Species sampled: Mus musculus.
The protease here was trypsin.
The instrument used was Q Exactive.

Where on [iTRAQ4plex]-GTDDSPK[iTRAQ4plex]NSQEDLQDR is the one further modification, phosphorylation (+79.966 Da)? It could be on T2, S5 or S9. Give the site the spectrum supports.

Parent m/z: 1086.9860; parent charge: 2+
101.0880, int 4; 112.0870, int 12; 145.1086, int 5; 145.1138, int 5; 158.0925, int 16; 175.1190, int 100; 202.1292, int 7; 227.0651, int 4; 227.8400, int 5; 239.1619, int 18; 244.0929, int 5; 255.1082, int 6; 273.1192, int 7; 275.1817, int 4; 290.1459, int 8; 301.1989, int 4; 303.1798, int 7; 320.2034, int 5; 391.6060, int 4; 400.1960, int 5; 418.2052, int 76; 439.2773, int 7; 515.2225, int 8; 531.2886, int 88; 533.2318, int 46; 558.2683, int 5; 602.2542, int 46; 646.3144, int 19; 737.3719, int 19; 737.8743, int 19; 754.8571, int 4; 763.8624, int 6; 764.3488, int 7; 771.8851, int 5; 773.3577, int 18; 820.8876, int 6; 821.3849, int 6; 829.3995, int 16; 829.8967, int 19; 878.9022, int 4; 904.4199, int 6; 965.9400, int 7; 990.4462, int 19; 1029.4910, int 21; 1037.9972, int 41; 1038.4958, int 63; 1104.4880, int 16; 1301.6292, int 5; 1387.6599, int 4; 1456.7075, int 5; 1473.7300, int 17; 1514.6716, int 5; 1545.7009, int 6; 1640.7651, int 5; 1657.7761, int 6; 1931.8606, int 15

S5 is the modified position, so the peptide reads [iTRAQ4plex]-GTDDS[Phospho]PK[iTRAQ4plex]NSQEDLQDR. When tested against b(2) at 303.1798 and b(4) at 533.2318, the placement at S5 holds and the placement at T2 does not. y(11)^2 at 737.3719, y(8) at 990.4462 and y(11) at 1473.7300 will fit S5 but will not fit S9.

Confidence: strong, 95%
Fragment assignments: imm. R-NH3 (112.0870) | whole tag (145.1086) | y(1)-NH3 (158.0925) | y(1) (175.1190) | b(1) (202.1292) | internal QD (244.0929) | y(2)-NH3 (273.1192) | a(2) (275.1817) | y(2) (290.1459) | b(2) (303.1798) | b(3)-H2O (400.1960) | b(3) (418.2052) | b(4)-H2O (515.2225) | y(4) (531.2886) | b(4) (533.2318) | b(5)-H3PO4 (602.2542) | y(5) (646.3144) | y(11)^2 (737.3719) | y(11)^2 M+1 (737.8743) | y(12)-H3PO4^2 (771.8851) | b(13)-H3PO4^2 (829.3995) | b(13)-H3PO4^2 M+1 (829.8967) | y(8) (990.4462) | p-H3PO4^2 (1037.9972) | p-H3PO4^2 M+1 (1038.4958) | y(9) (1104.4880) | y(11)-NH3 (1456.7075) | y(11) (1473.7300) | b(13)-H3PO4 (1657.7761)